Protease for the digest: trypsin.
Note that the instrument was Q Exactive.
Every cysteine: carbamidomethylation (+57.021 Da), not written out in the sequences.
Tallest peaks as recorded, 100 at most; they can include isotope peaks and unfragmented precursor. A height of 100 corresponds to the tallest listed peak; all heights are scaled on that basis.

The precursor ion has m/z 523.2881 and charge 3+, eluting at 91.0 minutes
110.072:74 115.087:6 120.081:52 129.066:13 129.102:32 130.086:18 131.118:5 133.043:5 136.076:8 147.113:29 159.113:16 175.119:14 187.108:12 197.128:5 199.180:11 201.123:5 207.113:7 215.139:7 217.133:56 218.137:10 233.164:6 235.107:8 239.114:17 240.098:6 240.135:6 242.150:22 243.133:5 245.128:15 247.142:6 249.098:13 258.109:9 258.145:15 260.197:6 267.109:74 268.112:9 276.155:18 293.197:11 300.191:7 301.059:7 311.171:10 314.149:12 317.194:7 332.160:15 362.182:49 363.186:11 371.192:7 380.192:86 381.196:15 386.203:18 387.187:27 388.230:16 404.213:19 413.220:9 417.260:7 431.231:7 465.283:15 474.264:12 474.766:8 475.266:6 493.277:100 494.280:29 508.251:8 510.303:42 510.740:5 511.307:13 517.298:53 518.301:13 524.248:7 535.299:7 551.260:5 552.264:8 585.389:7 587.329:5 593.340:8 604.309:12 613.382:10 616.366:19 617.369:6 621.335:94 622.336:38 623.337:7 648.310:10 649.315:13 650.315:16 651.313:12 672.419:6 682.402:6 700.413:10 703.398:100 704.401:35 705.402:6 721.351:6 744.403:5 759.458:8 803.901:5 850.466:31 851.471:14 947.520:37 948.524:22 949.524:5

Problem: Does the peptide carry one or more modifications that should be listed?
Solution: The answer is no.

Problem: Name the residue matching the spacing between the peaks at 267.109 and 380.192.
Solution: That is a gap of 113.083, so it matches leucine or isoleucine (L/I) (residue mass 113.084).

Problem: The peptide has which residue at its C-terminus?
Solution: That is lysine (K).

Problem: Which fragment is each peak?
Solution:
ion	m/z
y1	147.113
y2	276.155
y3	404.213
y4	517.298
y5	616.366
y6	703.398
y7	850.466
y8	947.520
y8²⁺	474.264
b2	267.109
b3	380.192
b4	493.277
b4²⁺	247.142
b5	621.335
b5²⁺	311.171
y1-H2O	129.102
y1-NH3	130.086
y2-H2O	258.145
y3-H2O	386.203
y3-NH3	387.187
b2-H2O	249.098
b3-H2O	362.182
b5-NH3	604.309
a2	239.114
a4	465.283
a5	593.340
int. SV-CO	159.113
int. SV	187.108
int. FS-CO	207.113
int. EL-CO	215.139
int. PF-CO	217.133
int. FS	235.107
int. QE-H2O	240.098
int. LQ	242.150
int. EL	243.133
int. PF	245.128
int. QE	258.109
int. SVL	300.191
int. PFS-H2O	314.149
int. PFS	332.160
int. LQE	371.192
int. PFSV	431.231
Imm-H	110.072
Imm-F	120.081
int. PF-CO 13C	218.137
b2 13C	268.112
b3-H2O 13C	363.186
b3 13C	381.196
y8²⁺ 13C	474.766
y8²⁺ 13C2	475.266
b4 13C	494.280
y4 13C	518.301
y5 13C	617.369
b5 13C	622.336
b5 13C2	623.337
y6 13C	704.401
y6 13C2	705.402
y7 13C	851.471
y8 13C	948.524
y8 13C2	949.524

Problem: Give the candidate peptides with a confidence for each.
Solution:
  HELLQPFSVLQEK (0.99)